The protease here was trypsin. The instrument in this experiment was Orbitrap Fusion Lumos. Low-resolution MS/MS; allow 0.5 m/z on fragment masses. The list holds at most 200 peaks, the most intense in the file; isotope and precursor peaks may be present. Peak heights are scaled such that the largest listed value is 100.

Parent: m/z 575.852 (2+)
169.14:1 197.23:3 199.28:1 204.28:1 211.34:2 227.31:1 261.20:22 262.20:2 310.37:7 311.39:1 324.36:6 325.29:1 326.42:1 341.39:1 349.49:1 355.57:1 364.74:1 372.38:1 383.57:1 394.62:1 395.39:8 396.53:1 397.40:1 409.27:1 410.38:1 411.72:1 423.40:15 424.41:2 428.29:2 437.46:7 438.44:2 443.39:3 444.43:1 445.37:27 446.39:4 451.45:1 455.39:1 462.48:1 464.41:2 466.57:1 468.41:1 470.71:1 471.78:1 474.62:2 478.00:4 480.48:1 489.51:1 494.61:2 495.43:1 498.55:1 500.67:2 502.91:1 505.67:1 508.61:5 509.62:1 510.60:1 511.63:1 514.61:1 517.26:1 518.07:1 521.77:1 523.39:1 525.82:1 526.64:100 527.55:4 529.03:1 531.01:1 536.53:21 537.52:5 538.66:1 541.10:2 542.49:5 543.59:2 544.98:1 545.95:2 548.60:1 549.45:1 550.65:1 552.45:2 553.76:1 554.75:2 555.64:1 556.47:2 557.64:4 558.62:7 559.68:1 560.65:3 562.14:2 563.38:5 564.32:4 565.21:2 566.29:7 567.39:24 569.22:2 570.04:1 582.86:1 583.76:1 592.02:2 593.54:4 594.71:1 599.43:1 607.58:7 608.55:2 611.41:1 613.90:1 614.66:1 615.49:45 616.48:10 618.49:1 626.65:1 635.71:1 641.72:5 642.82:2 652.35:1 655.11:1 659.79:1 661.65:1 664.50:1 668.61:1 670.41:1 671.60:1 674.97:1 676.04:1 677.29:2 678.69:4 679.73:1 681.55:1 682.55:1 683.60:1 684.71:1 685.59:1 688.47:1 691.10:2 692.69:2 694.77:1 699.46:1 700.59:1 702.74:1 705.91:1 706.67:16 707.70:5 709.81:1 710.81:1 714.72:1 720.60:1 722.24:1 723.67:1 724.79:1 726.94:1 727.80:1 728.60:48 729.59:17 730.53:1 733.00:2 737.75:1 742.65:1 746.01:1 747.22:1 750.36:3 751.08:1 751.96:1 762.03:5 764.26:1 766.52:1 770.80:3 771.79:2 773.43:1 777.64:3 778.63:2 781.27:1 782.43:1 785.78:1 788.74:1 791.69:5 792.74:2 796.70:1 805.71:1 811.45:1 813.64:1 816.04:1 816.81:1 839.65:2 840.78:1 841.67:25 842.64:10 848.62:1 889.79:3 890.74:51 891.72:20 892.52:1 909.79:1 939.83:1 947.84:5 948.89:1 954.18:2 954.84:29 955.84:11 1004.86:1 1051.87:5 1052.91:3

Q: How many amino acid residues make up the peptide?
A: Residue count: 12.

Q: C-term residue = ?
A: K (lysine).

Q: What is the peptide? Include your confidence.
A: IASHALLALGGK - 0.85

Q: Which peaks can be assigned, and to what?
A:
mz,ion
261.20,y(3) +GGK
445.37,y(5) +AL
558.62,y(6) +L
593.54,b(6)
706.67,b(7) +L
777.64,b(8) +A
890.74,b(9) +L
947.84,b(10) +G
446.39,y(5) isotope
559.68,y(6) isotope
594.71,b(6) isotope
707.70,b(7) isotope
778.63,b(8) isotope
891.72,b(9) isotope
948.89,b(10) isotope